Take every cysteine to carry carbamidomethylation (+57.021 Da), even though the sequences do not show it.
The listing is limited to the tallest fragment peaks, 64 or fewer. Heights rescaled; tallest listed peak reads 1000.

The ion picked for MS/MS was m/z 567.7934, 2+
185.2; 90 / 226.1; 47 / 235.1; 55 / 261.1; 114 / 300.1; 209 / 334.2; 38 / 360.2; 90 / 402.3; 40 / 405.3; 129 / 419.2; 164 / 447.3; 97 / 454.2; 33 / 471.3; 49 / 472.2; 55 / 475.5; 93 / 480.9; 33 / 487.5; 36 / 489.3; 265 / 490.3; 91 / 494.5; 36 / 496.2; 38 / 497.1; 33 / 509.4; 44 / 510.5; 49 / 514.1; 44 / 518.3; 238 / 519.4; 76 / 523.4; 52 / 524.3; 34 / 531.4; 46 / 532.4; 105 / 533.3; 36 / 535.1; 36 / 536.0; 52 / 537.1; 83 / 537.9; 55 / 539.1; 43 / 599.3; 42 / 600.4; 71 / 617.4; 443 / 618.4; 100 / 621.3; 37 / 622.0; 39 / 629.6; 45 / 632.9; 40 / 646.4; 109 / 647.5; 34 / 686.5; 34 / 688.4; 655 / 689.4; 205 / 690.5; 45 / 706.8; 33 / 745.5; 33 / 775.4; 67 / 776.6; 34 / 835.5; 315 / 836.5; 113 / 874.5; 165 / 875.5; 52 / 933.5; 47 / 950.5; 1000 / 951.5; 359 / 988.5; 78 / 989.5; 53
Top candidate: AIDFAQEVNK
Chance of being right: 99%
Mods: none; Share of listed intensity explained: 78%; Bond coverage: 9 of 9; Protein's organism: Mesomycoplasma hyopneumoniae; Observed mass: 1133.572 Da
Annotation: y2 = 261.1 | y3 = 360.2 | y4 = 489.3 | y5 = 617.4 | y6 = 688.4 | y7 = 835.5 | y8 = 950.5 | y9^2 = 532.4 | b2 = 185.2 | b3 = 300.1 | b4 = 447.3 | b5 = 518.3 | b6 = 646.4 | b7 = 775.4 | b8 = 874.5 | b9 = 988.5 | y4-H2O = 471.3 | y4-NH3 = 472.2 | y5-H2O = 599.3 | y5-NH3 = 600.4 | y8-NH3 = 933.5 | a4 = 419.2 | y4 M+1 = 490.3 | b5 M+1 = 519.4 | y5 M+1 = 618.4 | b6 M+1 = 647.5 | y6 M+1 = 689.4 | y7 M+1 = 836.5 | b8 M+1 = 875.5 | y8 M+1 = 951.5 | b9 M+1 = 989.5

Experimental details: The study covers Mesomycoplasma hyopneumoniae 232 and Mycoplasma feriruminatoris. Whole-proteome label-free shotgun comparison of a slow-growing mycoplasma (M. hyopneumoniae) and a fast-growing one (M. feriruminatoris) to study proteome features linked to growth rate. Cells of each species were grown in their own medium, lysed with urea or SDS buffer, with two biological replicates per condition and species. Sample details: strain: 232; material: cells; medium: Hayflick medium without glucose with 0.5% sodium pyruvate; time: 48 h growth. The peptides come from proteins digested with trypsin. Instrument: LTQ Orbitrap Velos, CID. Fragments were measured at unit resolution, so match them within 0.5 m/z.